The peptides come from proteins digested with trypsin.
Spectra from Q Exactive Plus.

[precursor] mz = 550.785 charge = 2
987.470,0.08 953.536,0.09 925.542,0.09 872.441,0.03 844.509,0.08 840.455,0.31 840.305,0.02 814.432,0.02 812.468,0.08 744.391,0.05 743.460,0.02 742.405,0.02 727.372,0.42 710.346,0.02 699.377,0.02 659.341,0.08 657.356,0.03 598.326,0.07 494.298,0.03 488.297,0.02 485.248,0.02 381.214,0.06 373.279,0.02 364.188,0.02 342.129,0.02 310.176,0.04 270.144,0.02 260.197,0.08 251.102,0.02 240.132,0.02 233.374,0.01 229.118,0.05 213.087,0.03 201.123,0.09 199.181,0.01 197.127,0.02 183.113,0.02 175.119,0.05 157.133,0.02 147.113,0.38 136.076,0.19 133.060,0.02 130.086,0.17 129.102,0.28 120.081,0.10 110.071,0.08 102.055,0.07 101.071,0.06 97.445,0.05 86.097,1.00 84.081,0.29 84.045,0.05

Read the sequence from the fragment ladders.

Taking the precursor at m/z 550.785 with its charge of 2+, we get a neutral mass of 1099.555 Da.

In the y series, reading runs from the C-terminus and begins at water plus a proton (19.018):
y1 147.113: +128.095 = K
y2 310.176: +163.063 = Y
y3 381.214: +71.038 = A
y4 494.298: +113.084 = L/I
y5 657.356: +163.058 = Y
y6 744.391: +87.035 = S
y7 872.441: +128.050 = Q
y8 987.470: +115.029 = D
Interval from the last y ion to the full peptide (MH+): 113.09 = L/I

With a calculated mass of 1099.555 Da, IDQSYLAYK is the matched peptide. The mass differences alone cannot distinguish L from I.

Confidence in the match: 99%
Assigned peaks:
* 147.113 = y1
* 310.176 = y2
* 381.214 = y3
* 494.298 = y4
* 657.356 = y5
* 744.391 = y6
* 872.441 = y7
* 987.470 = y8
* 229.118 = b2
* 129.102 = y1-H2O
* 130.086 = y1-NH3
* 364.188 = y3-NH3
* 727.372 = y6-NH3
* 201.123 = a2
* 251.102 = SY internal
* 84.045 = imm Q-NH3
* 84.081 = imm K-NH3
* 86.097 = imm L/I
* 101.071 = imm Q
* 136.076 = imm Y